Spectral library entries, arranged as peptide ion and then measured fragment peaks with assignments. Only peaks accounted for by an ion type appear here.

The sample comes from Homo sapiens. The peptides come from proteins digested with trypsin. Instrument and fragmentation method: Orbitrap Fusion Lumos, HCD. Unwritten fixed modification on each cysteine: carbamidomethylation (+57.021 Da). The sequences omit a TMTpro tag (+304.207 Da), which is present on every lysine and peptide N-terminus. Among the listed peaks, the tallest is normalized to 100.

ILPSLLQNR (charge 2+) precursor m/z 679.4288
#1 158.092 | 6% y1-NH3
#2 175.118 | 24% y1
#3 272.135 | 13% y2-NH3
#4 289.161 | 5% y2
#5 305.214 | 26% whole tag
#6 390.303 | 36% a1
#7 400.193 | 9% y3-NH3
#8 411.259 | 6% int. LPSL
#9 417.220 | 6% y3
#10 418.298 | 97% b1
#11 503.387 | 5% a2
#12 530.303 | 7% y4
#13 531.382 | 67% b2
#14 539.318 | 7% int. PSLLQ
#15 643.388 | 6% y5
#16 670.422 | 8% precursor-H2O^2+
#17 670.914 | 11% precursor-NH3^2+
#18 697.456 | 12% b4-H2O
#19 715.467 | 20% b4
#20 730.420 | 6% y6
#21 800.556 | 7% a5
#22 810.446 | 19% y7-NH3
#23 810.540 | 8% b5-H2O
#24 827.472 | 100% y7
#25 828.551 | 34% b5
#26 923.531 | 9% y8-NH3
#27 940.557 | 85% y8
#28 941.635 | 21% b6
#29 1069.694 | 9% b7
Chance of being right: 0.99

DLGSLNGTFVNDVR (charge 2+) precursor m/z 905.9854
#1 120.081 | 3% imm(F)
#2 158.092 | 2% y1-NH3
#3 175.119 | 16% y1
#4 257.161 | 4% y2-NH3
#5 274.187 | 100% y2
#6 305.214 | 3% whole tag
#7 372.188 | 2% y3-NH3
#8 389.214 | 3% y3
#9 420.242 | 30% b1
#10 486.231 | 3% y4-NH3
#11 503.257 | 4% y4
#12 533.326 | 9% b2
#13 590.347 | 5% b3
#14 602.325 | 3% y5
#15 649.384 | 3% a4
#16 677.379 | 11% b4
#17 749.393 | 3% y6
#18 790.463 | 9% b5
#19 850.442 | 2% y7
#20 896.980 | 9% precursor-H2O^2+
#21 897.472 | 15% precursor-NH3^2+
#22 961.527 | 4% b7
#23 1004.479 | 3% y9-NH3
#24 1021.505 | 8% y9
#25 1044.564 | 5% b8-H2O
#26 1062.574 | 8% b8
#27 1134.589 | 6% y10
#28 1191.632 | 3% b9-H2O
#29 1209.642 | 7% b9
#30 1221.621 | 6% y11
#31 1278.642 | 17% y12
#32 1308.712 | 7% b10
#33 1373.716 | 2% y13-H2O
#34 1374.703 | 3% y13-NH3
#35 1391.726 | 44% y13
#36 1520.755 | 3% b12-NH3
#37 1537.781 | 17% b12
Chance of being right: 0.99